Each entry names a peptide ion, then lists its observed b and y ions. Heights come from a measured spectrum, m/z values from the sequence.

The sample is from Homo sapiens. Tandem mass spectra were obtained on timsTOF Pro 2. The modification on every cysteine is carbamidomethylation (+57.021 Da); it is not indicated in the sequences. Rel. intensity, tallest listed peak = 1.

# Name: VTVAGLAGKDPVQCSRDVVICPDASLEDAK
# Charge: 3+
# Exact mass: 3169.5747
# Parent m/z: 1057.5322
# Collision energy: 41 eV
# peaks
1. 1512.742 : 0.352 <b29++>
2. 1477.223 : 0.510 <b28++>
3. 1436.202 : 0.448 <y27++>
4. 1416.704 : 0.317 <y13+>
5. 1400.684 : 0.572 <y26++>
6. 1317.635 : 0.435 <y12+>
7. 1315.631 : 0.669 <y24++>
8. 1280.113 : 0.524 <y23++>
9. 1251.602 : 0.559 <y22++>
10. 1219.612 : 0.552 <b23++>
11. 1218.567 : 0.400 <y11+>
12. 1187.554 : 0.648 <y21++>
13. 1130.041 : 0.793 <y20++>
14. 1113.572 : 0.627 <b21++>
15. 1105.483 : 0.083 <y10+>
16. 1081.514 : 0.669 <y19++>
17. 1033.557 : 0.441 <b20++>
18. 977.015 : 0.221 <b19++>
19. 945.452 : 0.648 <y9+>
20. 927.481 : 0.614 <b18++>
21. 912.515 : 0.642 <b10+>
22. 733.373 : 0.338 <y7+>
23. 662.336 : 1.000 <y6+>
24. 612.372 : 0.455 <b7+>
25. 575.304 : 0.283 <y5+>
26. 541.334 : 0.393 <b6+>
27. 371.229 : 0.359 <b4+>
END

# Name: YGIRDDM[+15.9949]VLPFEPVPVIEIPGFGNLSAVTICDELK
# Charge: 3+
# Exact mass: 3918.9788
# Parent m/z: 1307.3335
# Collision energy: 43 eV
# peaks
1. 1648.804 : 0.352 <b14+>
2. 1472.252 : 0.417 <b27++>
3. 1362.693 : 0.574 <y12+>
4. 1251.143 : 0.574 <b22++>
5. 1234.659 : 0.287 <y23++>
6. 1177.609 : 0.481 <b21++>
7. 1136.598 : 0.602 <y21++>
8. 1100.572 : 0.787 <b19++>
9. 1079.519 : 0.167 <b9+>
10. 1044.030 : 1.000 <b18++>
11. 981.996 : 0.083 <y18++>
12. 922.966 : 0.861 <b16++>
13. 878.429 : 0.621 <y7+>
14. 860.932 : 0.491 <y16++>
END

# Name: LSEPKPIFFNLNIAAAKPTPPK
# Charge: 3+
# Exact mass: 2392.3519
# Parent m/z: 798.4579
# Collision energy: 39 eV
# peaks
1. 1400.757 : 0.108 <b12+>
2. 1334.779 : 0.446 <y13+>
3. 1286.714 : 0.070 <b11+>
4. 1220.736 : 0.134 <y12+>
5. 1173.630 : 0.876 <b10+>
6. 1107.652 : 0.543 <y11+>
7. 1059.587 : 0.833 <b9+>
8. 1032.604 : 0.575 <y19++>
9. 1027.078 : 0.403 <b19++>
10. 993.609 : 0.339 <y10+>
11. 976.554 : 0.054 <b18++>
12. 920.030 : 0.683 <y17++>
13. 912.519 : 0.618 <b8+>
14. 880.525 : 0.586 <y9+>
15. 871.504 : 0.140 <y16++>
16. 863.980 : 0.650 <b16++>
17. 814.962 : 0.634 <y15++>
18. 809.488 : 0.736 <y8+>
19. 792.943 : 0.570 <b14++>
20. 765.451 : 0.419 <b7+>
21. 757.424 : 0.833 <b13++>
22. 738.451 : 0.479 <y7+>
23. 700.882 : 0.602 <b12++>
24. 667.414 : 1.000 <y6+>
25. 643.861 : 0.409 <b11++>
26. 610.872 : 0.226 <y12++>
27. 587.319 : 0.468 <b10++>
28. 554.330 : 0.640 <y11++>
29. 539.319 : 0.301 <y5+>
30. 497.308 : 0.457 <y10++>
31. 442.266 : 0.409 <y4+>
32. 427.219 : 0.581 <b4+>
33. 405.248 : 0.812 <y8++>
34. 341.218 : 0.495 <y3+>
35. 244.166 : 0.677 <y2+>
END

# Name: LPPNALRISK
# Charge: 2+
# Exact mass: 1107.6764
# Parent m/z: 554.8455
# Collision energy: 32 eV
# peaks
1. 995.600 : 0.733 <y9+>
2. 898.547 : 0.881 <y8+>
3. 801.494 : 0.931 <y7+>
4. 762.462 : 1.000 <b7+>
5. 616.414 : 0.871 <y5+>
END

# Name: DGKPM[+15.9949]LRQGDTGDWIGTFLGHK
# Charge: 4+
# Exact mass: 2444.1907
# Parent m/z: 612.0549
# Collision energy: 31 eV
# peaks
1. 1387.627 : 0.194 <b13+>
2. 1114.531 : 0.253 <b10+>
3. 1058.578 : 0.212 <y9+>
4. 1024.505 : 0.169 <y18++>
5. 942.483 : 0.288 <b8+>
6. 922.933 : 0.382 <b17++>
7. 872.499 : 0.132 <y8+>
8. 872.410 : 0.255 <b16++>
9. 843.899 : 0.336 <b15++>
10. 816.394 : 0.153 <y15++>
11. 814.424 : 0.255 <b7+>
12. 787.357 : 0.312 <b14++>
13. 759.415 : 1.000 <y7+>
14. 702.393 : 0.245 <y6+>
15. 694.317 : 0.884 <b13++>
16. 658.323 : 0.247 <b6+>
17. 636.804 : 0.371 <b12++>
18. 608.293 : 0.242 <b11++>
19. 601.346 : 0.247 <y5+>
20. 587.306 : 0.027 <y10++>
21. 557.769 : 0.202 <b10++>
22. 529.793 : 0.344 <y9++>
23. 500.256 : 0.051 <b9++>
24. 454.277 : 0.521 <y4+>
25. 436.753 : 0.562 <y8++>
26. 380.211 : 0.401 <y7++>
27. 351.700 : 0.325 <y6++>
28. 341.193 : 0.237 <y3+>
29. 301.176 : 0.312 <y5++>
30. 284.172 : 0.250 <y2+>
END

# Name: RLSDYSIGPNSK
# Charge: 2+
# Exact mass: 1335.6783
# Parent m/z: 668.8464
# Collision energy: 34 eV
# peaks
1. 1190.580 : 0.527 <b11+>
2. 1103.548 : 0.973 <b10+>
3. 892.452 : 0.482 <b8+>
4. 865.441 : 0.973 <y8+>
5. 835.431 : 0.786 <b7+>
6. 722.347 : 1.000 <b6+>
7. 615.346 : 0.625 <y6+>
8. 472.251 : 0.669 <b4+>
9. 445.241 : 0.768 <y4+>
END

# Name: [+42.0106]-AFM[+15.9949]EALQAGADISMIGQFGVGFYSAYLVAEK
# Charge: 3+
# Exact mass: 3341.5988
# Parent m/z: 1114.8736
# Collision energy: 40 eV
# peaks
1. 1403.721 : 0.046 <y13+>
2. 1403.710 : 0.255 <y27++>
3. 1346.699 : 0.329 <y12+>
4. 1247.631 : 0.111 <y11+>
5. 1247.620 : 0.435 <y24++>
6. 1190.609 : 0.616 <y10+>
7. 1043.541 : 0.352 <y9+>
8. 1034.016 : 0.671 <y19++>
9. 990.500 : 0.181 <y18++>
10. 880.477 : 0.417 <y8+>
11. 868.438 : 0.569 <y16++>
12. 793.445 : 0.398 <y7+>
13. 722.408 : 0.380 <y6+>
14. 446.261 : 0.292 <y4+>
15. 347.193 : 1.000 <y3+>
END

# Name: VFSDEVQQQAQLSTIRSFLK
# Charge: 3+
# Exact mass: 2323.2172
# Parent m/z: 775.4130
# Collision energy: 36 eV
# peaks
1. 1519.859 : 0.074 <y13+>
2. 1391.801 : 0.093 <y12+>
3. 1263.742 : 0.054 <y11+>
4. 1260.585 : 0.065 <b11+>
5. 1192.705 : 0.093 <y10+>
6. 1113.082 : 0.178 <y19++>
7. 1064.646 : 0.082 <y9+>
8. 1061.490 : 0.019 <b9+>
9. 1039.547 : 1.000 <y18++>
10. 996.031 : 0.134 <y17++>
11. 951.562 : 0.158 <y8+>
12. 938.518 : 0.153 <y16++>
13. 933.431 : 0.035 <b8+>
14. 873.997 : 0.414 <y15++>
15. 864.530 : 0.106 <y7+>
16. 824.462 : 0.273 <y14++>
17. 805.373 : 0.152 <b7+>
18. 763.482 : 0.074 <y6+>
19. 760.433 : 0.493 <y13++>
20. 696.404 : 0.207 <y12++>
21. 677.314 : 0.122 <b6+>
22. 650.398 : 0.125 <y5+>
23. 632.375 : 0.218 <y11++>
24. 596.856 : 0.145 <y10++>
25. 578.246 : 0.128 <b5+>
26. 532.827 : 0.158 <y9++>
27. 494.297 : 0.111 <y4+>
28. 449.203 : 0.036 <b4+>
29. 432.769 : 0.212 <y7++>
30. 334.176 : 0.136 <b3+>
31. 260.197 : 0.253 <y2+>
32. 247.144 : 0.126 <b2+>
END

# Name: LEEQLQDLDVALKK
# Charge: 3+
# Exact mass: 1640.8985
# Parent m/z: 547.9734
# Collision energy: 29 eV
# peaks
1. 1270.737 : 0.089 <y11+>
2. 1183.584 : 0.383 <b10+>
3. 1142.678 : 0.198 <y10+>
4. 1084.516 : 0.286 <b9+>
5. 1029.594 : 0.210 <y9+>
6. 969.489 : 0.040 <b8+>
7. 901.535 : 0.476 <y8+>
8. 856.405 : 0.339 <b7+>
9. 786.508 : 0.306 <y7+>
10. 764.914 : 1.000 <y13++>
11. 748.404 : 0.407 <b13++>
12. 741.378 : 0.101 <b6+>
13. 700.393 : 0.399 <y12++>
14. 673.424 : 0.133 <y6+>
15. 635.872 : 0.375 <y11++>
16. 613.319 : 0.391 <b5+>
17. 571.843 : 0.423 <y10++>
18. 558.397 : 0.210 <y5+>
19. 515.301 : 0.468 <y9++>
20. 500.235 : 0.923 <b4+>
21. 459.329 : 0.532 <y4+>
22. 393.758 : 0.153 <y7++>
23. 388.292 : 0.044 <y3+>
24. 372.177 : 0.282 <b3+>
25. 275.208 : 0.504 <y2+>
26. 243.134 : 0.395 <b2+>
END

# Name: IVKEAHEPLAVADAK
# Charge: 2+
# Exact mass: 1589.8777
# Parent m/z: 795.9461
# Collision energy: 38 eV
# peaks
1. 1444.779 : 0.059 <b14+>
2. 1373.742 : 0.059 <b13+>
3. 1250.638 : 0.329 <y12+>
4. 1187.678 : 0.362 <b11+>
5. 1121.595 : 0.415 <y11+>
6. 1088.610 : 0.316 <b10+>
7. 1050.558 : 0.612 <y10+>
8. 913.499 : 1.000 <y9+>
9. 807.436 : 0.513 <b7+>
10. 784.456 : 0.553 <y8+>
11. 678.393 : 0.710 <b6+>
12. 574.320 : 0.467 <y6+>
13. 541.334 : 0.829 <b5+>
14. 503.282 : 0.553 <y5+>
15. 470.297 : 0.546 <b4+>
16. 404.214 : 0.375 <y4+>
17. 333.177 : 0.697 <y3+>
END

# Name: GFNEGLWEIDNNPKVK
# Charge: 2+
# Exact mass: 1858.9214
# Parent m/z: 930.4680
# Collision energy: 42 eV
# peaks
1. 1412.753 : 0.445 <y12+>
2. 1389.607 : 0.242 <b12+>
3. 1355.732 : 0.352 <y11+>
4. 1275.564 : 0.051 <b11+>
5. 1242.648 : 1.000 <y10+>
6. 1161.521 : 0.254 <b10+>
7. 1056.568 : 0.610 <y9+>
8. 1046.494 : 0.280 <b9+>
9. 933.410 : 0.089 <b8+>
10. 927.526 : 0.318 <y8+>
11. 814.442 : 0.754 <y7+>
12. 804.367 : 0.890 <b7+>
13. 699.415 : 0.856 <y6+>
14. 618.288 : 0.805 <b6+>
15. 585.372 : 0.415 <y5+>
16. 505.204 : 0.809 <b5+>
17. 471.329 : 0.623 <y4+>
18. 448.183 : 0.704 <b4+>
19. 319.140 : 0.487 <b3+>
20. 246.181 : 0.441 <y2+>
END